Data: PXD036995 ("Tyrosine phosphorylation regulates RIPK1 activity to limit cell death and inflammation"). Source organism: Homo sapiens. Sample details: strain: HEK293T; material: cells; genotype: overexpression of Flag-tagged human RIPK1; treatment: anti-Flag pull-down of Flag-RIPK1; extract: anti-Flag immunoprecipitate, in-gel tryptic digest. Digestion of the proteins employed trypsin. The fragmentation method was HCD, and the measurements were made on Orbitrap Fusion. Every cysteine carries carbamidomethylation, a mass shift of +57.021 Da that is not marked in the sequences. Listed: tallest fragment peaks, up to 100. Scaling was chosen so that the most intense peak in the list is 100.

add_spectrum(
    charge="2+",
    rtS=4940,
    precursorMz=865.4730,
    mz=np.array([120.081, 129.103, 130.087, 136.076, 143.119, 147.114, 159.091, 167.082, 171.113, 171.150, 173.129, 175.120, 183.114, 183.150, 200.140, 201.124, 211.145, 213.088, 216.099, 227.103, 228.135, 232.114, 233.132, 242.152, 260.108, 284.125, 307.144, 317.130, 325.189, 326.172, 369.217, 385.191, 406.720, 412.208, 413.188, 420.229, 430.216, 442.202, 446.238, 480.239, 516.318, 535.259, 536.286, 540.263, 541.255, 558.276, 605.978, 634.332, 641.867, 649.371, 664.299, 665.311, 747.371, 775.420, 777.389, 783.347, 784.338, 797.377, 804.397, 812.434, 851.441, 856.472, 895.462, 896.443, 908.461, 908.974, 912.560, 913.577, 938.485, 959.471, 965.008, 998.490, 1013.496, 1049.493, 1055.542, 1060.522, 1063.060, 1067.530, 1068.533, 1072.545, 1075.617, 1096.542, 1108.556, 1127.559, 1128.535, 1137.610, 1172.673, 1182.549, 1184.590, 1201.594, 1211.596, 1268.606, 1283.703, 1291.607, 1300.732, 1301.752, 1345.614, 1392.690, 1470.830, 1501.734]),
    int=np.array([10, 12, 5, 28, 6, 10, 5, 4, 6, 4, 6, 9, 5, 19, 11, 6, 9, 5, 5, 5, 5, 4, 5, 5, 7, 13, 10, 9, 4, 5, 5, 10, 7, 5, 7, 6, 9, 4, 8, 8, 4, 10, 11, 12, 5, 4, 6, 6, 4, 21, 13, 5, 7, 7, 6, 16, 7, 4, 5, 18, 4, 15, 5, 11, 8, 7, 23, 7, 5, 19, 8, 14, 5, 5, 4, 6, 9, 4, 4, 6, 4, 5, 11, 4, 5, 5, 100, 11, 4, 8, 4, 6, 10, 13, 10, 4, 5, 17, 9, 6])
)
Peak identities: 175.120 y(1), 912.560 y(8), 1075.617 y(9), 1172.673 y(10), 1300.732 y(11), 1470.830 y(13), 260.108 b(2), 317.130 b(3), 430.216 b(4), 558.276 b(5), 1283.703 y(11)-NH3, 641.867 y(11)-H2O++, 412.208 b(4)-H2O, 413.188 b(4)-NH3, 540.263 b(5)-H2O, 541.255 b(5)-NH3, 232.114 a(2), 856.472 p-H2O++, 136.076 Imm-Y
First choice: QMGLQPYPEILVVSR [99%]
PTMs: none
Monoisotopic mass: 1728.9233 Da
Precursor error: +4.7 ppm
Matched intensity: 31%
Bond coverage: 7 of 14
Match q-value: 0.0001
Source protein: Receptor-interacting serine/threonine-protein kinase 2 (RIPK2, O43353)
Location: 514-528
Taxon: Homo sapiens
Neutral mass: 1728.931 Da
Residues the ladder does not order: Q1-M2, P8-S14
Probable second peptide in the scan: HGLEVIYM[+15.9949]IEPIDEYCVQQLK, 3+, precursor 865.10. Ions: 147.114 y(1), 516.318 y(4), 536.286 b(5), 649.371 b(6), 775.420 y(6), 812.434 b(7), 938.485 y(7), 959.471 b(8), 1067.530 y(8), 1182.549 y(9), 1201.594 b(10), 1392.690 y(11)